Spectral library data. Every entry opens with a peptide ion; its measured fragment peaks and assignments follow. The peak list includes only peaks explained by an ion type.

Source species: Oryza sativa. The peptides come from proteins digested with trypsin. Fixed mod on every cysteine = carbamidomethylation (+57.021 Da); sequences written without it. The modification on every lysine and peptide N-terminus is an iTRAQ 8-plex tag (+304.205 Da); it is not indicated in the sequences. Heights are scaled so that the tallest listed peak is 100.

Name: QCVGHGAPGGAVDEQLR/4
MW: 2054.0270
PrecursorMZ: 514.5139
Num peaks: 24
110.07 38 imm. H
155.08 13 int PG
158.09 17 y1-NH3
175.12 41 y1
212.10 34 int PGG
217.08 16 int DE-CO
245.08 11 int DE
271.18 10 y2-NH3
283.14 17 int GAPG
288.20 12 y2
305.21 10 intact tag
416.26 34 y3
433.27 16 b1
507.75 53 b7 2+
545.30 43 y4
593.30 16 b2
660.32 100 y5
664.37 14 a3
759.40 15 y6
886.45 26 b5
943.47 85 b6
1014.50 16 b7
1168.58 10 b9
1225.62 28 b10
ID confidence: almost certain

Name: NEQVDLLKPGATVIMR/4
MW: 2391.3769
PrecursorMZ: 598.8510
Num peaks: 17
155.08 9 int PG
175.12 13 y1
201.12 10 int TV
226.12 11 int PGA
289.14 5 y2-NH3
327.16 10 int PGAT
419.25 44 b1
426.24 9 int PGATV
518.31 5 y4
520.29 5 a2
548.30 27 b2
676.35 35 b3
747.42 16 y7
844.47 100 y8
890.46 19 b5
1003.54 7 b6
1276.77 7 y9
ID confidence: almost certain

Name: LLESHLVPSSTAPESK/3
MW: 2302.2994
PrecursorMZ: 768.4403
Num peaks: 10
110.07 91 imm. H
418.30 39 b1
499.31 47 b6 2+
538.34 38 y2
660.43 36 b3
729.44 40 b4-H2O
747.45 100 b4
764.45 79 y4
884.51 24 b5
1096.68 27 b7
ID confidence: almost certain